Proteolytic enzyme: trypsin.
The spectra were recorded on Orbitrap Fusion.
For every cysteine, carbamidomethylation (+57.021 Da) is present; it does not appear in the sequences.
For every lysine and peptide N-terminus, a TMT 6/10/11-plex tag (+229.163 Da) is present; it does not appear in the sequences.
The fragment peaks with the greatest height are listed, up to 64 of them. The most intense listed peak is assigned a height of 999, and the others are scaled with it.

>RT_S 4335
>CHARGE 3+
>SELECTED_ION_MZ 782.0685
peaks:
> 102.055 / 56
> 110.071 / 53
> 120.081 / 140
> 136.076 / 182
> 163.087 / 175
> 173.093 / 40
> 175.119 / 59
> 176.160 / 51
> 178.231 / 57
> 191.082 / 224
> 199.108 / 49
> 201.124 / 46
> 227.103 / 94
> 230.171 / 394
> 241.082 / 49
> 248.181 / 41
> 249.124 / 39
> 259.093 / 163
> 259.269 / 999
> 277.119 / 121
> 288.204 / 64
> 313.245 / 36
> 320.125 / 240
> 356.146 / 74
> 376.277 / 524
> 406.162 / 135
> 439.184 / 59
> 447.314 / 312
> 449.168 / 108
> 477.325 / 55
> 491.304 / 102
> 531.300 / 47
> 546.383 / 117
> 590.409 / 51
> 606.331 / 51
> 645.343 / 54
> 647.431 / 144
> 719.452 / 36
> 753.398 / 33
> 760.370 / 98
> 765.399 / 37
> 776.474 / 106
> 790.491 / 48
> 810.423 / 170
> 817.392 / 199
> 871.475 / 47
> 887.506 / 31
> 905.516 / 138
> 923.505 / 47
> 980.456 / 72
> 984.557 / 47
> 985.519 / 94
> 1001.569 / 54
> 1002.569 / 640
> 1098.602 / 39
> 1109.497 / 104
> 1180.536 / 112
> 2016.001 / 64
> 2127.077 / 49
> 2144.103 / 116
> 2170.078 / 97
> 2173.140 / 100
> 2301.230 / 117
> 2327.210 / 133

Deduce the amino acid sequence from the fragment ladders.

The 3+ precursor ion, m/z 782.0685, has neutral mass 2343.184 Da.

With water plus a proton (19.018) as the starting point, the y ladder from the C-terminus reads:
y1 376.277: +357.259 = K(+229.16)
y2 491.304: +115.027 = D
y3 606.331: +115.027 = D
y4 753.398: +147.067 = F
y5 810.423: +57.025 = G
y6 923.505: +113.082 = L/I
From the final y ion to the whole peptide (MH+): 1420.69 = residues not identified by this step

Stepping through the b ions from the N-terminus, beginning from a proton (1.007):
b? 531.300: +530.293 = residues not identified by this step
b? 645.343: +114.043 = N
b? 760.370: +115.027 = D
b? 817.392: +57.022 = G
b? 980.456: +163.064 = Y
b? 1109.497: +129.041 = E
b? 1180.536: +71.039 = A

Joining the ladders at b 1180.536 and y 923.505: 241.16 = a gap that fits L/I + Q (order open)

Putting the steps together: [530.293]NDGYEA[241.16]LGFDDK. This is not a full sequence. L = Leu or Ile.

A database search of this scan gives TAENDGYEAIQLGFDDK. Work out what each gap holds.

530.293: [TMT6plex]-TAE, 530.290 by calculation
241.16: IQ, 241.143 by calculation
Total: 2343.164 Da calculated, 2343.184 Da from the precursor.

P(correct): 90%
Fragment assignments: immonium E = 102.055, immonium F = 120.081, immonium Y = 136.076, intact tag = 230.171, GFD internal = 320.125, y1 = 376.277, y2 = 491.304, b3 = 531.300, y3 = 606.331, b4 = 645.343, y4 = 753.398, b5 = 760.370, y5 = 810.423, b6 = 817.392, y6 = 923.505, b7 = 980.456, b8 = 1109.497, b9 = 1180.536